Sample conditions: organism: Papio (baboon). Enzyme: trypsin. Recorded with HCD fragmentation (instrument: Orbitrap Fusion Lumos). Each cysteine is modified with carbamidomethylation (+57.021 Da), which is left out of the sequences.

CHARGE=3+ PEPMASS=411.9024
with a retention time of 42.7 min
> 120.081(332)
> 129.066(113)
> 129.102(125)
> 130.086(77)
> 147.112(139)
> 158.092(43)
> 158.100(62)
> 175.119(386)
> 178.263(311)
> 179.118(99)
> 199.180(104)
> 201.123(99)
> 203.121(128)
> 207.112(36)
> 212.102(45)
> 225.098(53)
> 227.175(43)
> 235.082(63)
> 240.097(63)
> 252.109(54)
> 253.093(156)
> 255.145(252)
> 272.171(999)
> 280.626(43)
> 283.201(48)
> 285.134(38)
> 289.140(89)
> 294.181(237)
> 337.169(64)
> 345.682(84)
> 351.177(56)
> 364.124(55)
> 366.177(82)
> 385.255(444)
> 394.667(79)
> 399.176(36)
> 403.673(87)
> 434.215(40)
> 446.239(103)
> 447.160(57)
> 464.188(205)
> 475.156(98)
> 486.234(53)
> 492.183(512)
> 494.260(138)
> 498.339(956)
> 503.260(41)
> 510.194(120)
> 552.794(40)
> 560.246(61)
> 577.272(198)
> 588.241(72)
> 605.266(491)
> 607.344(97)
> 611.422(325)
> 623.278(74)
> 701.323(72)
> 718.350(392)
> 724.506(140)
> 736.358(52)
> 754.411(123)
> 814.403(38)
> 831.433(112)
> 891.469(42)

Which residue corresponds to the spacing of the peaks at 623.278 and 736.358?
The interval measures 113.080 and matches leucine or isoleucine (L/I), residue mass 113.084.

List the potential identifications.
EQDHIIIIPR (firm)

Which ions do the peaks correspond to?
272.171 (y2) | 498.339 (y4) | 492.183 (b4-18) | 605.266 (b5-18) | 385.255 (y3) | 718.350 (b6-18) | 175.119 (y1) | 611.422 (y5) | 255.145 (y2-17) | 253.093 (internal-DH) | 724.506 (y6) | 510.194 (b4) | 831.433 (b7-18) | 199.180 (internal-II-28) | 366.177 (internal-DHI) | 623.278 (b5) | 240.097 (b2-18) | 225.098 (internal-DH-28) | 736.358 (b6) | 227.175 (internal-II) | 158.092 (y1-17)
Probable second peptide in the scan: MVNHFIAEFK/3 at m/z 412.55, with 147.112 (y1) | 294.181 (y2) | 494.260 (y4) | 607.344 (y5) | 754.411 (y6) | 891.469 (y7)